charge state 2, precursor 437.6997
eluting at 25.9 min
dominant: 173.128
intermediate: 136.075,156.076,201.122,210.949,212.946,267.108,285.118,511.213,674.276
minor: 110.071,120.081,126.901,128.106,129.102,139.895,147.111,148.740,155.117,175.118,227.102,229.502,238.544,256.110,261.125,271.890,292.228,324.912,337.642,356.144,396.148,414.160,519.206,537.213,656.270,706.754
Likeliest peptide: TVYPEEH (confident)
Elemental formula: C39H55N9O14 | Theoretical neutral mass: 873.3868 Da | Mass error: -2.3 ppm | Intensity explained: 84% | Bonds covered: 5 of 6 | From protein: Arginine/serine-rich protein 1 (RSRP1, Q9BUV0) | Protein's organism: Homo sapiens | Precursor neutral mass: 873.385 Da
Explained peaks:
110.07 immonium H
136.08 immonium Y
156.08 y_1+
173.13 a_2+
201.12 b_2+
227.10 int(PE)
256.11 y_4++
261.13 int(YP)
267.11 y_2-H2O+
285.12 y_2+
337.64 y_5++
356.14 int(PEE)
396.15 y_3-H2O+
414.16 y_3+
511.21 y_4+
519.21 int(YPEE)
656.27 y_5-H2O+
674.28 y_5+

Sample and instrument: Origin (species): Homo sapiens. For these spectra the fragmentation method was HCD.